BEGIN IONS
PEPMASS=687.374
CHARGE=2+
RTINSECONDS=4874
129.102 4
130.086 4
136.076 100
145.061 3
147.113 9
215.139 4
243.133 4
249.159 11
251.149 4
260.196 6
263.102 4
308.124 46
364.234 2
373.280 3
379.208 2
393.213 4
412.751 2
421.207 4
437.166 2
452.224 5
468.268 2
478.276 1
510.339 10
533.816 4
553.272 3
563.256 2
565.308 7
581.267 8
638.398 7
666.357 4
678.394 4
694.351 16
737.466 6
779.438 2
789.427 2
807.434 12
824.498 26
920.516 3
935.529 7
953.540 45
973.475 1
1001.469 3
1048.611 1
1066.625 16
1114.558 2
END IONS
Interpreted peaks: 129.102 is y_1-H2O, 130.086 is y_1-NH3, 136.076 is immonium Y, 145.061 is b_2, 147.113 is y_1, 215.139 is internal-IE-CO, 243.133 is internal-IE, 251.149 is internal-HI, 260.196 is y_2, 308.124 is b_3, 364.234 is internal-HIL, 373.280 is y_3, 379.208 is internal-QHI, 393.213 is a_4, 412.751 is y_7 2+, 421.207 is b_4, 452.224 is internal-SVQH, 468.268 is y_8-H2O 2+, 478.276 is internal-VQHI, 510.339 is y_4, 533.816 is y_9 2+, 638.398 is y_5, 737.466 is y_6, 824.498 is y_7, 935.529 is y_8-H2O, 953.540 is y_8, 973.475 is a_9, 1001.469 is b_9, 1048.611 is y_9-H2O, 1066.625 is y_9, 1114.558 is b_10
Top hit: SGYIESVQHILK
Est. probability: 99%
Matched intensity: 81% | Organism: Homo sapiens | Measured neutral mass: 1372.733 Da | Order not fixed by the main ion series: S1-G2

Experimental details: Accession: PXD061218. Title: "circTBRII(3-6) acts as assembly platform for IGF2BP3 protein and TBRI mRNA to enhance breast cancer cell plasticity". The sample analysed here came from Homo sapiens. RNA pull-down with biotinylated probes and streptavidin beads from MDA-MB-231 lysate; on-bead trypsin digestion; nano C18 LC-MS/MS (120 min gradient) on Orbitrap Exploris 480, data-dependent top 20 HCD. Recorded for this sample: strain: MDA-MB-231; material: cell lysate; extract: RNA pull-down with biotinylated antisense probe, on-bead tryptic digest. Proteolysis: trypsin. Mass spectrometer Orbitrap Exploris 480, fragmentation HCD.